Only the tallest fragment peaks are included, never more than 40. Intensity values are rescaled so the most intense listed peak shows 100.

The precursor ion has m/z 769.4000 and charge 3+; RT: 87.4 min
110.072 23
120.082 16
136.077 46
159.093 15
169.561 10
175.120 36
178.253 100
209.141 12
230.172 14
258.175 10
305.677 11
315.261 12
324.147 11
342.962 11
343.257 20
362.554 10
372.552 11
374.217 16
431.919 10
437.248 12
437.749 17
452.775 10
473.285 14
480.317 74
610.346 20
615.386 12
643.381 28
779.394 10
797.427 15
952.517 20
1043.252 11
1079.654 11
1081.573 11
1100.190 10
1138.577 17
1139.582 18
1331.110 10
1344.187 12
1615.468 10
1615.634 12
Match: (+229.16)-IHYFTNYGEGVWHVAQR (99%)
Chemical formula: C105[13C]4H153N28[15N]O27; Monoisotopic mass: 2305.1595 Da; Precursor error: +8.1 ppm; Bonds covered: 9 of 16; Source protein: CO-methylating acetyl-CoA synthase (Dhaf_2797, B8FXA2); Taxon: Desulfitobacterium hafniense; Precursor neutral mass: 2305.178 Da; Order not shown by the fragments: F4-Y7, G8-E9, G10-W12, A15-Q16
Peaks accounted for: 110.072 imm. H, 120.082 imm. F, 136.077 imm. Y, 159.093 imm. W, 175.120 y1+, 230.172 intact tag, 305.677 y5++, 315.261 a1+, 324.147 internal-WH, 343.257 b1+, 374.217 y3+, 437.248 b5-H2O++, 473.285 y4+, 480.317 b2+, 610.346 y5+, 615.386 a3+, 643.381 b3+, 779.394 y6-NH3+, 952.517 y8+, 1138.577 y10+, 1139.582 y10+ isotope

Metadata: Source organism: Desulfitobacterium hafniense DCB-2. Recorded for this sample: strain: DCB-2; material: cells; extract: OFF-Gel peptide fraction; fraction: 10. Proteins were digested with trypsin. Measured on Orbitrap Fusion Lumos (HCD).